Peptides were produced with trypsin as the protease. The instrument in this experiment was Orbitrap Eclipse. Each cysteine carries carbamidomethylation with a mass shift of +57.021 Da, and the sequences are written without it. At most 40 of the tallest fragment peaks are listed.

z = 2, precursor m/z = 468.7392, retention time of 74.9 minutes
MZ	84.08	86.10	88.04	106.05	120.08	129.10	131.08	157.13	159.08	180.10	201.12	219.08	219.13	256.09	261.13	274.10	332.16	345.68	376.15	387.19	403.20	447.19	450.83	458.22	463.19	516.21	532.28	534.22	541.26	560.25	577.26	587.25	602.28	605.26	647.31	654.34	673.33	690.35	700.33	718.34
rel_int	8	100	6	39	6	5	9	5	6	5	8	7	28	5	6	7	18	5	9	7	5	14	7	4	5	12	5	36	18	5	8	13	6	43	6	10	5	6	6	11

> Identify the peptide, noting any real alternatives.
ASDLM[Oxidation]AILS
ID confidence: 99%
Could also be: nothing close

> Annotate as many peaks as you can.
86.10	immonium L/I
605.26	b6
106.05	y1
534.22	b5
219.13	y2
332.16	internal LM[Oxidation]A
541.26	b6-CH4SO
447.19	internal DLM[Oxidation]A
587.25	b6-H2O
516.21	b5-H2O
718.34	b7
654.34	b7-CH4SO
131.08	a2
376.15	internal DLM[Oxidation]
577.26	a6
201.12	y2-H2O
387.19	b4
274.10	b3
219.08	internal M[Oxidation]A
261.13	internal LM[Oxidation]
159.08	b2
88.04	y1-H2O
690.35	a7
700.33	b7-H2O
532.28	y5-H2O
256.09	b3-H2O
463.19	internal SDLM[Oxidation]